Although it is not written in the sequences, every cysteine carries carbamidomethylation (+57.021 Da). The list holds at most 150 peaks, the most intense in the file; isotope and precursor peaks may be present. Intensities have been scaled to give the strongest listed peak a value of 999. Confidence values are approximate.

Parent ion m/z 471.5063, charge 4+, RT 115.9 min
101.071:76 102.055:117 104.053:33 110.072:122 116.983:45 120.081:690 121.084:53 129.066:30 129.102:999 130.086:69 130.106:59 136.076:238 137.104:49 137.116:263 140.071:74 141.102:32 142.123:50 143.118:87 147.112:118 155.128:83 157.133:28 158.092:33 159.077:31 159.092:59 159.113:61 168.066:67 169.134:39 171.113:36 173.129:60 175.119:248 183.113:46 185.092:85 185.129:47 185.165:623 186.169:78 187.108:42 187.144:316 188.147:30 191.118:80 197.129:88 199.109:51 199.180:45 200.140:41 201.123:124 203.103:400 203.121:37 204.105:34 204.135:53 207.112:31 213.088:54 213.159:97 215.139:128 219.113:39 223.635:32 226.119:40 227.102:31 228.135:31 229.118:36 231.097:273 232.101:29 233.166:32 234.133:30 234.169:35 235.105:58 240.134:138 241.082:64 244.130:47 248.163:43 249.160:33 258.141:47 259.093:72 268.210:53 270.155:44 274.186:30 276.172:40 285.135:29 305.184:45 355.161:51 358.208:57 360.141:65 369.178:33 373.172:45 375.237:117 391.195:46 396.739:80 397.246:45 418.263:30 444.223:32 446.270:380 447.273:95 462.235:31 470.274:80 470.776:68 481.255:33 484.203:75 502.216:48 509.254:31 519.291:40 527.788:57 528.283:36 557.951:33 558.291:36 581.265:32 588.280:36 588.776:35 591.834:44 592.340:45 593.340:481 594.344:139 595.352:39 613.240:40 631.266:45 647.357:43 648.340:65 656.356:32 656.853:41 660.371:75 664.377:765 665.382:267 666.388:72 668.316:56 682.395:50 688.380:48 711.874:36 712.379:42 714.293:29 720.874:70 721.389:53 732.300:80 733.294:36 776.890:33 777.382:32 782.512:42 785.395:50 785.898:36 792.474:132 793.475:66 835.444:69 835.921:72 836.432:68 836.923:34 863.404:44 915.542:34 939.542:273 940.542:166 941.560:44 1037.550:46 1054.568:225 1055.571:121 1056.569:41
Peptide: VITEEEKN(+0.98)FKAFASLR
Estimated confidence: 99%
Mods: deamidation on N8
Elemental formula: C85H135N21O27
Calculated monoisotopic mass: 1881.9836 Da
Error: +6.6 ppm
Intensity explained: 61%
From protein: Large ribosomal subunit protein eL13 (RPL13, P26373)
Organism: Homo sapiens
Neutral mass: 1881.996 Da
Annotated peaks: 664.377 (y6), 120.081 (imm F), 185.165 (a2), 593.340 (y5), 203.103 (internal TE-CO), 446.270 (y4), 187.144 (internal IT-CO), 231.097 (internal TE), 939.542 (y8), 665.382 (y6 isotope), 175.119 (y1), 1054.568 (y9), 940.542 (y8 isotope), 594.344 (y5 isotope), 792.474 (y7), 215.139 (internal IT), 201.123 (internal SL), 1055.571 (y9 isotope), 102.055 (imm E), 375.237 (y3), 213.159 (b2), 447.273 (y4 isotope), 197.129 (internal IT-H2O), 396.739 (y7++), 191.118 (internal AF-CO), 186.169 (a2 isotope), 666.388 (y6 2nd isotope), 259.093 (internal EE), 835.921 (y14++), 720.874 (y12++), 793.475 (y7 isotope), 360.141 (internal TEE), 241.082 (internal EE-H2O), 173.129 (internal SL-CO), 358.208 (y3-NH3), 527.788 (y9++), 213.088 (internal TE-H2O), 121.084 (imm F isotope), 355.161 (internal EKN(+0.98)-H2O), 785.395 (y13++), 502.216 (internal EEKN(+0.98)), 244.130 (internal KN(+0.98)), 183.113 (internal SL-H2O), 391.195 (internal KN(+0.98)F), 1037.550 (y9-NH3), 373.172 (internal EKN(+0.98)), 592.340 (y10++ isotope), 591.834 (y10++), 647.357 (y6-NH3), 712.379 (y12-H2O++ isotope), 656.853 (y11++ isotope), 1056.569 (y9 2nd isotope), 200.140 (internal KA), 519.291 (internal KN(+0.98)FK), 276.172 (internal FK), 595.352 (y5 2nd isotope), 219.113 (internal AF), 711.874 (y12-H2O++), 785.898 (y13++ isotope), 204.105 (internal TE-CO isotope), 776.890 (y13-NH3++), 158.092 (y1-NH3), 656.356 (y11++), 159.077 (internal AS), 462.235 (internal N(+0.98)FKA), 188.147 (internal IT-CO isotope), 232.101 (internal TE isotope)

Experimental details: The sample originates from Homo sapiens. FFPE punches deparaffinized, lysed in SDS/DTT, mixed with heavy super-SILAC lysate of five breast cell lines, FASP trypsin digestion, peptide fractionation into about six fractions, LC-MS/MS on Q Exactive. Conditions of this sample: material: breast tumour tissue (FFPE) spiked with super-SILAC mix. Cleaved with trypsin. Fragmentation | HCD.